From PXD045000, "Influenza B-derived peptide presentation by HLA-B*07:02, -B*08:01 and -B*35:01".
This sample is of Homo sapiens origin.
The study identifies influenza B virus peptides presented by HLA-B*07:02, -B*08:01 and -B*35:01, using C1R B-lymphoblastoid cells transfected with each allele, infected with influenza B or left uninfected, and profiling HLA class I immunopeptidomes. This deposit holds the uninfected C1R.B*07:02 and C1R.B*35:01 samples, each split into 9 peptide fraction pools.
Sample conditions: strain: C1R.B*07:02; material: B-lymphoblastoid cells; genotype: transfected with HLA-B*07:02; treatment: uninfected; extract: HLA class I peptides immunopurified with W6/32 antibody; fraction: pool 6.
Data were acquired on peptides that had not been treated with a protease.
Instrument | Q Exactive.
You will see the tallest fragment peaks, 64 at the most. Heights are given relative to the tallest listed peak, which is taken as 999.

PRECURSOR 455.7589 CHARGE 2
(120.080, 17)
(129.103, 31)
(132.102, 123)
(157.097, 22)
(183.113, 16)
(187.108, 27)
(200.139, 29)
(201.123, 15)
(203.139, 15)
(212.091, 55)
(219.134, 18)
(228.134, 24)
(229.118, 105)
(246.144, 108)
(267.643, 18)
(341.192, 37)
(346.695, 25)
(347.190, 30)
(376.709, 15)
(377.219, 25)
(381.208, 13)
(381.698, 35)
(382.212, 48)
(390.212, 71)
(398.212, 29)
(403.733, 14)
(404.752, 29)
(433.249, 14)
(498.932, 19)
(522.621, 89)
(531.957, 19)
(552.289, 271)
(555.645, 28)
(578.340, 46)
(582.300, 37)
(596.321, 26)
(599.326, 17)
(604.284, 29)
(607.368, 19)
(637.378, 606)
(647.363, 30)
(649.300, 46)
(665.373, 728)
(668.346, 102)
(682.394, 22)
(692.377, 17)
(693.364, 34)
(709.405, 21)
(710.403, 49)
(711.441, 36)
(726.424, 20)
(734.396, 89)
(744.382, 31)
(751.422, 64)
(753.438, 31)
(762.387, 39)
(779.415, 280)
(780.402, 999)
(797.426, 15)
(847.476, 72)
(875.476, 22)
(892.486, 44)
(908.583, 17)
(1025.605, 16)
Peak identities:
b7 665.373
a7 637.378
b8 779.415
b6 552.289
y1 132.102
y2 246.144
y2-NH3 229.118
b8^2 390.212
a8 751.422
PRGPGL internal 578.340
b8-NH3 762.387
b3 341.192
b8-NH3^2 381.698
b7-H2O 647.363
b4 398.212
y2-H2O 228.134
a2 157.097
y7-NH3 709.405
y7 726.424
b6-H2O^2 267.643
y8-NH3^2 403.733
b8-H2O^2 381.208
Best candidate: SPRGPGLNL
Confidence in the match: 0.99
Alternative assignments: none
PTMs: none
Formula: C39H67N13O12
Monoisotopic mass: 909.5032 Da
Share of listed intensity explained: 54%
Cleavages seen: 6 of 8
Protein: Proline-rich protein PRCC (PRCC, Q92733)
Protein positions: 114-122
Species: Homo sapiens
Residues the ladder does not order: S1-P2, P5-G6